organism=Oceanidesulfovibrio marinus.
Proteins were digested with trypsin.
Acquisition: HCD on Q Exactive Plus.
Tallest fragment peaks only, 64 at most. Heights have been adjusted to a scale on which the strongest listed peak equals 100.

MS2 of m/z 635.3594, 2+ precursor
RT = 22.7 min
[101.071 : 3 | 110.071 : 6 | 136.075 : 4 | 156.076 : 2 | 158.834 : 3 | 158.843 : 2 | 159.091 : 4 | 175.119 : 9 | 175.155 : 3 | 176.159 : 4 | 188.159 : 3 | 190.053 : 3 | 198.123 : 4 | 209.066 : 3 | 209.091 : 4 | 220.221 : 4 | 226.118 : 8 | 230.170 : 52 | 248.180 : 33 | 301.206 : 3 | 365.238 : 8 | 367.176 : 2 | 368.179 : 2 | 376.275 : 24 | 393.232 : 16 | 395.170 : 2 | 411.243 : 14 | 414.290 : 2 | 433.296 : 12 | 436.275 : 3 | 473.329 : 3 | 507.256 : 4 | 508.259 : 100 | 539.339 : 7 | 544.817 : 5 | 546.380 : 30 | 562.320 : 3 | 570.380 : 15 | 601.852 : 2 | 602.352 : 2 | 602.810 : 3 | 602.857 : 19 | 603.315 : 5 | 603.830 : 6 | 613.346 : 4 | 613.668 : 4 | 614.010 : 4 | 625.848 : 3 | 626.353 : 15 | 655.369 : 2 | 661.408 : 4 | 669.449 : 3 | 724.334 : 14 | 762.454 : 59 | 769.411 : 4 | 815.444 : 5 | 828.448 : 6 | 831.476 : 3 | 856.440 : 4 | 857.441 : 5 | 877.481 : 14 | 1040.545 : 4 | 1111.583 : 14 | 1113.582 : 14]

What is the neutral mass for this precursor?
Evaluating 2 × (m/z − 1.00728) gives 1268.704 Da.

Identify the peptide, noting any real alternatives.
1. [TMT6plex]-YN[Deamidated]TDIGK[TMT6plex], very high, 99%

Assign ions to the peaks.
508.259 = b2 | 762.454 = y5 | 230.170 = cleaved tag | 546.380 = y3 | 376.275 = y1 | 393.232 = b1 | 626.353 = parent-H2O²⁺ | 877.481 = y6 | 724.334 = b4 | 433.296 = y2 | 365.238 = a1 | 661.408 = y4 | 136.075 = Y immonium

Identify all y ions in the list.
y1, y2, y3, y4, y5 and y6.

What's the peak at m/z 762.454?
The m/z 762.454 peak is y5, meaning the last 5 residues (TDIGK), charge 1+.

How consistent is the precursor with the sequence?
The calculated m/z equals 635.3582; accordingly, the error equals +1.9 ppm.

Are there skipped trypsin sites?
Zero missed sites.